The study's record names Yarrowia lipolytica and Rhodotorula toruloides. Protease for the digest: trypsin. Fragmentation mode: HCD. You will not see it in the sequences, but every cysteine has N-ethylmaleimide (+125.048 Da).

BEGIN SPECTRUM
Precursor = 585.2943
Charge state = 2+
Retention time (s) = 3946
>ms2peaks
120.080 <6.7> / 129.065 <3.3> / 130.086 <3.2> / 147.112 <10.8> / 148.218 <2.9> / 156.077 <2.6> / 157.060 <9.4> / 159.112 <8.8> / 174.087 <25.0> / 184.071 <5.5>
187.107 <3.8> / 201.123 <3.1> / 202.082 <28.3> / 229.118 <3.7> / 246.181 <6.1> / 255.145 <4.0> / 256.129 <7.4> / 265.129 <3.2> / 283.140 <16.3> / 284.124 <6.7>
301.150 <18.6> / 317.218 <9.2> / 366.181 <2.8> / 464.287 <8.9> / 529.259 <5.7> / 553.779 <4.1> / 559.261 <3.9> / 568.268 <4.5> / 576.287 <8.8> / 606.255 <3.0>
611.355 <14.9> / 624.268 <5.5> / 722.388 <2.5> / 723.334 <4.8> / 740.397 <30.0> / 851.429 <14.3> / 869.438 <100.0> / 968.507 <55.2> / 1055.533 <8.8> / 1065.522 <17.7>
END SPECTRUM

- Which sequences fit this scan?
  NSVEEFFAVK - 99%

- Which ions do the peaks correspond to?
  120.080 immonium F
130.086 y1-NH3
147.112 y1
159.112 internal SV-CO
174.087 a2
184.071 b2-H2O
187.107 internal SV
201.123 internal VE-CO
202.082 b2
229.118 internal VE
246.181 y2
283.140 b3-H2O
284.124 b3-NH3
301.150 b3
317.218 y3
366.181 internal FFA
464.287 y4
576.287 precursor-H2O++
611.355 y5
722.388 y6-H2O
740.397 y6
851.429 y7-H2O
869.438 y7
968.507 y8
1055.533 y9

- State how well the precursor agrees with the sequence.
  The mass error is -2.0 ppm, as the calculated m/z is 585.2955.